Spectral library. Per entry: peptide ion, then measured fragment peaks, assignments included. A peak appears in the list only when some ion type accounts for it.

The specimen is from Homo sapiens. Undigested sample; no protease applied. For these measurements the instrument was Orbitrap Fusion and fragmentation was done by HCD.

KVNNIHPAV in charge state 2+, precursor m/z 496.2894
[
	84.081, 999 <immonium K-NH3>
	86.096, 194 <immonium L/I>
	87.055, 33 <immonium N>
	101.107, 47 <a1>
	110.071, 631 <immonium H>
	118.086, 72 <y1>
	189.123, 43 <y2>
	286.176, 307 <y3>
	342.177, 52 <int. NNI>
	353.703, 70 <b6(2+)>
	405.224, 61 <y4-H2O>
	423.235, 55 <y4>
	437.749, 68 <b8(2+)>
	438.250, 91 <b4-H2O>
	439.230, 73 <b4-NH3>
	479.236, 80 <int. NNIH>
	487.771, 41 <precursor-NH3(2+)>
	541.346, 48 <a5>
	552.317, 58 <b5-NH3>
	569.341, 82 <b5>
	678.405, 133 <a6>
	689.374, 73 <b6-NH3>
	706.399, 399 <b6>
	764.406, 130 <y7>
	863.473, 70 <y8>
]
Estimated confidence: secure, 99%

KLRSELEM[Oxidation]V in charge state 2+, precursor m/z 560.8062
[
	84.044, 55 <immonium E-H2O>
	84.081, 999 <immonium K-NH3>
	86.097, 236 <immonium L/I>
	101.108, 69 <a1>
	102.055, 50 <immonium E>
	112.087, 28 <immonium R-NH3>
	118.087, 43 <y1>
	201.125, 131 <y2-CH4SO>
	224.177, 29 <b2-H2O>
	225.161, 25 <b2-NH3>
	242.187, 27 <b2>
	265.123, 60 <y2>
	376.156, 27 <y3-H2O>
	398.290, 31 <b3>
	428.752, 73 <b7(2+)>
	493.760, 38 <b8-NH3(2+)>
	502.267, 90 <b8(2+)>
	528.809, 214 <precursor-CH4SO(2+)>
	586.371, 34 <a5>
	597.342, 42 <b5-NH3>
	614.367, 73 <b5>
	699.456, 87 <a6>
	727.452, 70 <b6>
	828.500, 66 <a7>
	856.495, 227 <b7>
]
Estimated confidence: secure, 99%

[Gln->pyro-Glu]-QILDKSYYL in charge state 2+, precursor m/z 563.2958
[
	84.045, 43 <a1>
	84.081, 308 <immonium K-NH3>
	86.097, 933 <immonium L/I>
	101.071, 19 <immonium Q>
	132.102, 601 <y1>
	136.076, 999 <immonium Y>
	197.130, 132 <a2>
	201.124, 20 <int. LD-CO>
	225.125, 21 <b2>
	229.120, 56 <int. LD>
	244.131, 69 <int. DK>
	295.167, 249 <y2>
	313.153, 25 <int. DKS-H2O>
	331.162, 28 <int. DKS>
	338.210, 60 <b3>
	357.216, 22 <int. LDK>
	379.198, 29 <int. KSY>
	451.239, 78 <y7(2+)>
	453.236, 22 <b4>
	494.227, 45 <int. DKSY>
	497.752, 51 <b8(2+)>
	542.263, 34 <int. KSYY>
	545.258, 29 <y4>
	554.299, 19 <precursor-H2O(2+)>
	581.332, 22 <b5>
	650.356, 52 <b6-H2O>
	668.367, 84 <b6>
	673.360, 57 <y5>
	770.378, 74 <y6-H2O>
	788.387, 147 <y6>
	803.435, 42 <a7>
	813.420, 99 <b7-H2O>
	831.430, 376 <b7>
	901.466, 22 <y7>
	976.486, 41 <b8-H2O>
	977.488, 42 <b8-H2O iso1>
	994.494, 373 <b8>
]
Estimated confidence: secure, 99%

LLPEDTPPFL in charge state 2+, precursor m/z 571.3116
[
	84.045, 52 <immonium E-H2O>
	86.097, 949 <immonium L/I>
	102.055, 29 <immonium E>
	120.082, 337 <immonium F>
	132.103, 467 <y1>
	195.114, 32 <int. PP>
	199.110, 46 <int. TP>
	199.182, 274 <a2>
	217.135, 83 <int. PF-CO>
	227.105, 89 <int. PE>
	227.178, 162 <b2>
	245.131, 77 <int. PF>
	279.173, 139 <y2>
	342.133, 191 <int. PED>
	342.184, 48 <int. PPF>
	376.227, 125 <y3>
	443.182, 280 <int. PEDT>
	453.276, 23 <b4>
	473.281, 999 <y4>
	540.236, 225 <int. PEDTP>
	550.290, 25 <b5-H2O>
	562.308, 53 <precursor-H2O(2+)>
	568.303, 56 <b5>
	574.331, 83 <y5>
	641.354, 40 <a6>
	651.342, 107 <b6-H2O>
	669.352, 598 <b6>
	748.388, 35 <b7-H2O>
	766.407, 58 <b7>
	863.460, 50 <b8>
	897.444, 46 <y8-H2O>
	915.456, 286 <y8>
	1010.528, 244 <b9>
]
Estimated confidence: secure, 99%

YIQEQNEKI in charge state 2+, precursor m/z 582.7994
[
	84.044, 127 <immonium E-H2O>
	84.081, 218 <immonium K-NH3>
	86.096, 414 <immonium L/I>
	101.071, 146 <immonium Q>
	102.055, 100 <immonium E>
	132.102, 51 <y1>
	136.076, 999 <immonium Y>
	249.160, 937 <a2>
	260.197, 164 <y2>
	277.155, 283 <b2>
	405.215, 105 <b3>
	444.724, 106 <y7(2+)>
	501.266, 187 <y8(2+)>
	503.282, 121 <y4>
	508.737, 60 <b8-NH3(2+)>
	517.252, 118 <b8(2+)>
	574.288, 132 <precursor-NH3(2+)>
	631.337, 92 <y5>
	760.385, 243 <y6>
	870.435, 177 <y7-H2O>
	871.419, 273 <y7-NH3>
	888.443, 736 <y7>
	1001.520, 99 <y8>
]
Estimated confidence: secure, 99%

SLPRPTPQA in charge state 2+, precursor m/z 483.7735
[
	84.044, 41 <immonium Q-NH3>
	86.096, 243 <immonium L/I>
	90.055, 19 <y1>
	101.071, 22 <immonium Q>
	112.087, 19 <immonium R-NH3>
	171.113, 20 <int. PT-CO>
	173.128, 999 <a2>
	181.097, 14 <int. PT-H2O>
	198.124, 22 <int. PQ-CO>
	199.108, 13 <int. PT>
	200.103, 19 <y2-H2O>
	201.123, 368 <b2>
	226.119, 90 <int. PQ>
	254.161, 143 <int. PR>
	298.140, 68 <y3-NH3>
	315.167, 138 <y3>
	375.201, 44 <y7-NH3(2+)>
	383.714, 394 <y7(2+)>
	430.243, 25 <b8-H2O(2+)>
	430.738, 18 <b8-NH3(2+)>
	439.249, 159 <b8(2+)>
	452.262, 132 <int. PRPT>
	454.278, 50 <b4>
	474.768, 57 <precursor-H2O(2+)>
	475.262, 31 <precursor-NH3(2+)>
	513.268, 27 <y5>
	624.384, 61 <a6>
	634.368, 38 <b6-H2O>
	652.379, 190 <b6>
	677.374, 166 <int. PRPTPQ>
	748.410, 15 <y7-H2O>
	749.396, 130 <y7-NH3>
	766.422, 891 <y7>
	877.491, 23 <b8>
]
Estimated confidence: probable, 85%